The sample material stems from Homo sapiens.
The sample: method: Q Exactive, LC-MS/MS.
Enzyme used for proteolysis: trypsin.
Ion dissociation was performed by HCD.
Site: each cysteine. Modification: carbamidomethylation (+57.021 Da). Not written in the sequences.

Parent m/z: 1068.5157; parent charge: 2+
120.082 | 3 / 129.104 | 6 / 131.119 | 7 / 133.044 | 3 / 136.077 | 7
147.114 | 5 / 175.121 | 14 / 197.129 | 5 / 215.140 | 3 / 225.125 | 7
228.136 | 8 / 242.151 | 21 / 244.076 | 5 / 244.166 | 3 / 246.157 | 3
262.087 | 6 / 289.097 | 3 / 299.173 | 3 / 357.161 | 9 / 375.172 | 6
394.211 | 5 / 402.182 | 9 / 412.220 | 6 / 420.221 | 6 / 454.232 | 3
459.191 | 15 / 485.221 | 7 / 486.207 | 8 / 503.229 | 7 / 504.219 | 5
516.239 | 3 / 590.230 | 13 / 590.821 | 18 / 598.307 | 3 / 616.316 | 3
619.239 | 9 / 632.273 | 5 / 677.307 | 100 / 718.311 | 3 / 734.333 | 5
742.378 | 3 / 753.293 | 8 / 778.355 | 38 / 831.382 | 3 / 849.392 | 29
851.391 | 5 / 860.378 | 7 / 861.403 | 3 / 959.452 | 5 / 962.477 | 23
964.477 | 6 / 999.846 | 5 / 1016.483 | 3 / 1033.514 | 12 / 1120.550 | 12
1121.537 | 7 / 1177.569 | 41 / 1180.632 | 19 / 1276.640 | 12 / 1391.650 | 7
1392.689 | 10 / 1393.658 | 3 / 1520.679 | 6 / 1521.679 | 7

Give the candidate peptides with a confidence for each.
  IQCTLQ[Deamidated]DVGSALATPCSSAR - 99%

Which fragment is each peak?
y1 175.121; y2 246.157; y4 420.221; y6 677.307; y7 778.355; y8 849.392; y9 962.477; y10 1033.514; y11 1120.550; y12 1177.569; y13 1276.640; b2 242.151; b3 402.182; b4 503.229; b5 616.316; b7 860.378; b8 959.452; b9 1016.483; y8-18 831.382; b2-17 225.125; b4-18 485.221; b4-17 486.207; b5-18 598.307; int TL-18 197.129; int TL 215.140; int CT-18 244.076; int CT 262.087; int QC 289.097; int CTL-18 357.161; int CTL 375.172; imm. C(cam) 133.044